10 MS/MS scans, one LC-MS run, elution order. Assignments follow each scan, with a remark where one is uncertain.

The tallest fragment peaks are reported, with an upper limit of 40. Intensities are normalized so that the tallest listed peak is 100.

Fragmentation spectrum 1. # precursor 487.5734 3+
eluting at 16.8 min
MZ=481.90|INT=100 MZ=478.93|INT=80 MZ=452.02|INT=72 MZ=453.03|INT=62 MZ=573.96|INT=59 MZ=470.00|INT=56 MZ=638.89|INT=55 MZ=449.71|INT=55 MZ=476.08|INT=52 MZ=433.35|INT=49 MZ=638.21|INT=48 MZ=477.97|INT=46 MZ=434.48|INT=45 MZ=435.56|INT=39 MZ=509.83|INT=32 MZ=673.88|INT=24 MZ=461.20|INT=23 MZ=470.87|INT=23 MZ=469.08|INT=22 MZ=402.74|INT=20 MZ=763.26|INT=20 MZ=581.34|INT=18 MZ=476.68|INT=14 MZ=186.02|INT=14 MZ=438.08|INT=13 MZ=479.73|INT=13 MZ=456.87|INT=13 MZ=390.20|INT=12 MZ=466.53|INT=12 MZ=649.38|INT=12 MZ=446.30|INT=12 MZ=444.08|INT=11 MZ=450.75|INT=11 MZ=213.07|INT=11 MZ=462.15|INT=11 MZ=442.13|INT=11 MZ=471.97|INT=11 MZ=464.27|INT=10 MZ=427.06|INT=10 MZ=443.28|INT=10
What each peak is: 186.02 -> b(2)+; 390.20 -> y(3)+; 449.71 -> y(11)+++; 452.02 -> y(7)++; 481.90 -> precursor-H2O+++; 509.83 -> y(8)++; 573.96 -> y(9)++; 638.21 -> y(10)++; 673.88 -> y(11)++
Rank 1: NAEKDREEVQSR 90%
Formula: C57H97N21O24; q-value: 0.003; Order not fixed by the main ion series: R6-V9, Q10-R12

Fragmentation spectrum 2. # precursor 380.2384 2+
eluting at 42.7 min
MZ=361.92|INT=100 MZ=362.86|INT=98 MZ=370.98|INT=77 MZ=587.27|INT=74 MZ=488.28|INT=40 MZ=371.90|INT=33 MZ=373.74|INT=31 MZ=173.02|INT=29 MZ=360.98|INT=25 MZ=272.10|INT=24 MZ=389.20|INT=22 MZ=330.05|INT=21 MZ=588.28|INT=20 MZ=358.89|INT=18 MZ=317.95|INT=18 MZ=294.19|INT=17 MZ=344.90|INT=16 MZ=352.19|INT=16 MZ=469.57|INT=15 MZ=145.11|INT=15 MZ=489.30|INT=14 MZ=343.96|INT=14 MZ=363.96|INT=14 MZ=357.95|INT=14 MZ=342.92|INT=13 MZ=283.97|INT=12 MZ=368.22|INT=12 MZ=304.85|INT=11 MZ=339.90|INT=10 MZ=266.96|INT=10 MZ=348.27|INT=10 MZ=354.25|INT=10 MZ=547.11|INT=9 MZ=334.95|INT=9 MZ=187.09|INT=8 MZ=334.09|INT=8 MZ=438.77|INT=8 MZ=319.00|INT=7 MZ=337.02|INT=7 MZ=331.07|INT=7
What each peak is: 145.11 -> a(2)+; 173.02 -> b(2)+; 272.10 -> b(3)+; 294.19 -> y(5)++; 370.98 -> precursor-H2O++; 389.20 -> y(3)+; 488.28 -> y(4)+; 489.30 -> y(4)+ 13C; 587.27 -> y(5)+; 588.28 -> y(5)+ 13C
Rank 1: TAVVTIR 60%; or something else 40%

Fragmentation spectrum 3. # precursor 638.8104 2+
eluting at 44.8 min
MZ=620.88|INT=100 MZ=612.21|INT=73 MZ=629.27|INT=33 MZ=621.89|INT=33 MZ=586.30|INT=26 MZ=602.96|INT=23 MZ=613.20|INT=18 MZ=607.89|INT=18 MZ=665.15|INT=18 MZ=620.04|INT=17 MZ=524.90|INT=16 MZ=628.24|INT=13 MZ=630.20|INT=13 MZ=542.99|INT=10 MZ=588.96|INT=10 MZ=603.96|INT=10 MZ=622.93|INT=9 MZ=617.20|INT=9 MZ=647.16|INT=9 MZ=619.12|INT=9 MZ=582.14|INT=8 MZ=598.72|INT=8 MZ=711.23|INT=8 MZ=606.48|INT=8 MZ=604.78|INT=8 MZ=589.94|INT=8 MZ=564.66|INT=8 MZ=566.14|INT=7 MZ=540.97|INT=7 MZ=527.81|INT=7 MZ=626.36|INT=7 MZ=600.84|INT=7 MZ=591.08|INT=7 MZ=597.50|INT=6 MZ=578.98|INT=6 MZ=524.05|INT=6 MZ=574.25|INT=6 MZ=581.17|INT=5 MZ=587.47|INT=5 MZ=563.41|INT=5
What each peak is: none made
Rank 1: no reliable match

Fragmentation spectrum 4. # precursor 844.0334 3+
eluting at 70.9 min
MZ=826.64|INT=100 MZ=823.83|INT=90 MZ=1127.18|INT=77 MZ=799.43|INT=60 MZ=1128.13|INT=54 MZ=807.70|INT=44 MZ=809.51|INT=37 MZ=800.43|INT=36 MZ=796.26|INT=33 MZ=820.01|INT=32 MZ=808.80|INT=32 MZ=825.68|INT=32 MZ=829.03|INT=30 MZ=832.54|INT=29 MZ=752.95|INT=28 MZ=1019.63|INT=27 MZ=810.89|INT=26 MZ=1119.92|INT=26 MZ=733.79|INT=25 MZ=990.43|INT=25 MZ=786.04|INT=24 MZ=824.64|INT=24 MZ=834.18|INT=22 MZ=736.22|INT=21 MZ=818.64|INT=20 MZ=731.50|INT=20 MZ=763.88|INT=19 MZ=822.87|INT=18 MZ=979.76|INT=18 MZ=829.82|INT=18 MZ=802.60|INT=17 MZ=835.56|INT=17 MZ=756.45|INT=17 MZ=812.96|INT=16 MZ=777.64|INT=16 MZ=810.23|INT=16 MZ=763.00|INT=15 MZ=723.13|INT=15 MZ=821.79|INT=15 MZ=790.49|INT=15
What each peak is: none made
Rank 1: unassigned

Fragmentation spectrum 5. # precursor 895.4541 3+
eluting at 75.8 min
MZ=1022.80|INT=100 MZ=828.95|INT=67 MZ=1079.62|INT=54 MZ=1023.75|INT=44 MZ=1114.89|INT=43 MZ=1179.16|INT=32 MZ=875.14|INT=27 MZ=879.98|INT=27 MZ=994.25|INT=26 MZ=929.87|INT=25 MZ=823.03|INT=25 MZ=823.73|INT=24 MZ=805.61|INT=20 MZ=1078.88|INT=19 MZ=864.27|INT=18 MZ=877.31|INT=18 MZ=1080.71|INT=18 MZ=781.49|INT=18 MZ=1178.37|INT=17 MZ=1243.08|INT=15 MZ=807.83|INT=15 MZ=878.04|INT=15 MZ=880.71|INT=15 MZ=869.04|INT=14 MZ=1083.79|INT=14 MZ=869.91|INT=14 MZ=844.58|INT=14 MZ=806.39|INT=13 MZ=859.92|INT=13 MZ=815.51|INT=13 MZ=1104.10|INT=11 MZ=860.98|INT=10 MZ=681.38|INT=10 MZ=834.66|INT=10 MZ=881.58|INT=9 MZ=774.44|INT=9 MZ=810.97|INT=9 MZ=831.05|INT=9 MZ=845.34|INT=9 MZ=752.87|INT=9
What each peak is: 681.38 -> b(7)-NH3+; 828.95 -> y(21)+++; 844.58 -> y(13)++; 869.04 -> b(16)-H2O++; 878.04 -> b(16)++; 879.98 -> y(14)++; 929.87 -> y(15)++; 994.25 -> y(16)++; 1022.80 -> y(17)++; 1114.89 -> y(19)++; 1243.08 -> y(21)++
Rank 1: TVQQALGEVAQEEELETLREQQR 90%
Formula: C111H186N34O43; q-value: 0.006; Order not fixed by the main ion series: T1-V2, A5-L6, Q11-E16, T17-R23

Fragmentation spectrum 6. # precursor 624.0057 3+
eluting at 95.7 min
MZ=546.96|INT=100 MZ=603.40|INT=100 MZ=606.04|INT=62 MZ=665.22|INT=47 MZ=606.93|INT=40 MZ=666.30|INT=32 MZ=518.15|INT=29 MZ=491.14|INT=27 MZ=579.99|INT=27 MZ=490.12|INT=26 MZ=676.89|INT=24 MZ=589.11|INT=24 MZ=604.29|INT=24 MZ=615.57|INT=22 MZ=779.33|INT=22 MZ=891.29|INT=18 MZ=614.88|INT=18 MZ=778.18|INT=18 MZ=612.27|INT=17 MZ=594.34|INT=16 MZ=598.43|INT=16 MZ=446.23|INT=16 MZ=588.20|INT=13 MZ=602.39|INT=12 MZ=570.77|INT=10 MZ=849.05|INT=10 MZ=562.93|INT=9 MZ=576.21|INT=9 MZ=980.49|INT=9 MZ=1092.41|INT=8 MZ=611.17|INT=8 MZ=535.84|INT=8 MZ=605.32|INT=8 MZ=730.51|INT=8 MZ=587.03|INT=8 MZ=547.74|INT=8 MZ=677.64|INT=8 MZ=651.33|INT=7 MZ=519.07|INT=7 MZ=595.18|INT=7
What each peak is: 446.23 -> y(7)++; 490.12 -> b(9)++; 518.15 -> y(4)+; 519.07 -> y(4)+ 13C; 546.96 -> b(10)++; 594.34 -> b(11)-H2O++; 603.40 -> b(11)++; 651.33 -> b(6)+; 665.22 -> y(5)+; 676.89 -> b(12)++; 778.18 -> y(6)+; 891.29 -> y(7)+; 1092.41 -> b(10)+
Rank 1: HGLETLSQLILFDDIR 90%
Formula: C84H136N22O26; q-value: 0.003; Order not fixed by the main ion series: H1-L6, S7-L9, D13-R16

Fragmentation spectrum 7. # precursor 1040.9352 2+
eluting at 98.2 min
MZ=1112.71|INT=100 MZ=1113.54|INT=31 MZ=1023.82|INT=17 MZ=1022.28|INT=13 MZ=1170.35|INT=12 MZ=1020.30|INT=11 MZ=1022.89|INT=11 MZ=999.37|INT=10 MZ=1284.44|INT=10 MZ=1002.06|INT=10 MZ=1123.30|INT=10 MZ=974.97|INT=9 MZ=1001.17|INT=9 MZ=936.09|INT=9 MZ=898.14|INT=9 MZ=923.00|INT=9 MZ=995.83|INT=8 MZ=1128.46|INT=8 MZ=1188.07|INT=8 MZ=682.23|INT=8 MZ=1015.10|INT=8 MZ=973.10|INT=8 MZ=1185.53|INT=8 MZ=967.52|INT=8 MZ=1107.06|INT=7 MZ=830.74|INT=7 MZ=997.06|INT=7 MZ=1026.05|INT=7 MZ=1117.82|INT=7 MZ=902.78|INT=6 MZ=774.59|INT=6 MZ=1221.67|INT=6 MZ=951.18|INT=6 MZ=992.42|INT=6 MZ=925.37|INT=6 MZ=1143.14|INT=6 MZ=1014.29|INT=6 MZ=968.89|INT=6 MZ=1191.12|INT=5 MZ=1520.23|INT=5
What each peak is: 967.52 -> y(15)-H2O++; 1170.35 -> b(9)-H2O+; 1284.44 -> y(10)+
Rank 1: EYDEFIDEFMEAC(cam)VQR 60%; or something else 40%

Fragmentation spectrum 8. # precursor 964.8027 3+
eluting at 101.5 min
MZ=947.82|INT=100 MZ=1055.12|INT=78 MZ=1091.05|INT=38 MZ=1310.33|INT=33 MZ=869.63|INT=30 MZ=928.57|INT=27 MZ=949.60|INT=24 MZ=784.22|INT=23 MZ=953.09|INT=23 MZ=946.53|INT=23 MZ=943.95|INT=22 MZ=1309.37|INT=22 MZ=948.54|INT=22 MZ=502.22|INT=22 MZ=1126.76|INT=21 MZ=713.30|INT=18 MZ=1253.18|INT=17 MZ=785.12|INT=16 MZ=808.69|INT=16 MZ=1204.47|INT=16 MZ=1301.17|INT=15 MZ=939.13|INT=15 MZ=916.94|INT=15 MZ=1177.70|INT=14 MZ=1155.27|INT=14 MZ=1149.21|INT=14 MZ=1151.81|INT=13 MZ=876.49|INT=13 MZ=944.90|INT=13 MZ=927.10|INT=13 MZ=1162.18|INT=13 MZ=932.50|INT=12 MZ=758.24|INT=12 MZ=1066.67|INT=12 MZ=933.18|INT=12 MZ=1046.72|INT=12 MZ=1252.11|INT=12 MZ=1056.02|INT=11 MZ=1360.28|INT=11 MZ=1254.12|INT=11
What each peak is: 502.22 -> y(4)+; 713.30 -> b(8)+; 784.22 -> b(9)+; 869.63 -> y(15)++; 933.18 -> y(16)++; 1055.12 -> y(19)++; 1155.27 -> b(13)+
Rank 1: ADAEALAAAGEGQWGTDESVFNSILITR 90%
Formula: C125H194N34O45; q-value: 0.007; Order not fixed by the main ion series: A1-A8, G10-G12, W14-I24, L25-R28

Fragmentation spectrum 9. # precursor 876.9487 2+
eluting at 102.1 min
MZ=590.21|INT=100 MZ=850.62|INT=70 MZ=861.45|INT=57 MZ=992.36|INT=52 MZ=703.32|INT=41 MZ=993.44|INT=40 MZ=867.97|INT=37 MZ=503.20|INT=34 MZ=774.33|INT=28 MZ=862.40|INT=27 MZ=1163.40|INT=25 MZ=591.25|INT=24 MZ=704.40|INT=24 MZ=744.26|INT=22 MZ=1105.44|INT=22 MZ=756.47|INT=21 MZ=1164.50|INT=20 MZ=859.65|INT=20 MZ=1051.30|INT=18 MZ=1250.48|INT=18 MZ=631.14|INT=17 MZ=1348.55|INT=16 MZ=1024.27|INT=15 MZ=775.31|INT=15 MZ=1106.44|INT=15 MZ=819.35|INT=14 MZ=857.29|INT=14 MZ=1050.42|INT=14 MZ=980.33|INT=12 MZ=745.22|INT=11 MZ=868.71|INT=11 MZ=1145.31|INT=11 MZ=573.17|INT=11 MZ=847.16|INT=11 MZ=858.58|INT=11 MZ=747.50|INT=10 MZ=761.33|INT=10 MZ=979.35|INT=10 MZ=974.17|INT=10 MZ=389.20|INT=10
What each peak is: 389.20 -> y(3)+; 503.20 -> y(4)+; 573.17 -> y(5)-NH3+; 590.21 -> y(5)+; 591.25 -> y(5)+ 13C; 631.14 -> b(6)-NH3+; 703.32 -> y(6)+; 704.40 -> y(6)+ 13C; 744.26 -> b(7)-NH3+; 745.22 -> b(7)-NH3+ 13C; 761.33 -> b(7)+; 774.33 -> y(7)+; 775.31 -> y(7)+ 13C; 861.45 -> y(8)+; 862.40 -> y(8)+ 13C; 867.97 -> precursor-H2O++; 979.35 -> b(9)+; 992.36 -> y(9)+; 993.44 -> y(9)+ 13C; 1050.42 -> b(10)+; 1105.44 -> y(10)+; 1106.44 -> y(10)+ 13C; 1163.40 -> b(11)+; 1164.50 -> b(11)+ 13C; 1250.48 -> b(12)+; 1348.55 -> y(12)+
Rank 1: GLAYNEIMSALSNTLR 99%
Formula: C75H125N21O25S; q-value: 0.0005; Order not fixed by the main ion series: G1-Y4, N5-E6, T14-R16

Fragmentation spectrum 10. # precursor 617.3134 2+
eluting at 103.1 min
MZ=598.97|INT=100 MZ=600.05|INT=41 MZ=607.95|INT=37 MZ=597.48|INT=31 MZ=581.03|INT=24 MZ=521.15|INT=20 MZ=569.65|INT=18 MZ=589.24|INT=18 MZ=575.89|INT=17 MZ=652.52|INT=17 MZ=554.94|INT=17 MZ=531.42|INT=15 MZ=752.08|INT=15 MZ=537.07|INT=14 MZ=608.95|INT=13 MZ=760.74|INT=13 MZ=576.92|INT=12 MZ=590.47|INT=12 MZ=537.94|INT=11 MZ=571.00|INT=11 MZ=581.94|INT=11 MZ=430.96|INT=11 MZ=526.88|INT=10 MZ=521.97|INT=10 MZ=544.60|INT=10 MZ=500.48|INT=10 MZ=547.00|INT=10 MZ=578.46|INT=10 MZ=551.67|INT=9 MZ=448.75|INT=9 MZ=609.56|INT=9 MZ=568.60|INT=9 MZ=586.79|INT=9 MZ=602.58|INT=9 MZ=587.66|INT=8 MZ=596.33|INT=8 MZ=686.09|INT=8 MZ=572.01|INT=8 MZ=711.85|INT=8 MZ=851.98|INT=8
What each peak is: none made
Rank 1: no peptide assigned

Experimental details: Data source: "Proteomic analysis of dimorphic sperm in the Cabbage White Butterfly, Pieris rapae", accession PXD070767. The sample derives from Pieris rapae rapae. Sperm from ejaculatory duct separated by panning in PBS with protease inhibitor, pelleted; tryptic peptides on 50 cm PepMap C18, 240 min gradient, Orbitrap Fusion Lumos DDA positive mode, CID MS2; label-free quantification in Proteome Discoverer 2.4. Peptides were generated by digestion with trypsin. The measurements used Orbitrap Fusion Lumos as the mass spectrometer and CID for fragmentation. Fragment tolerance: 0.5 m/z.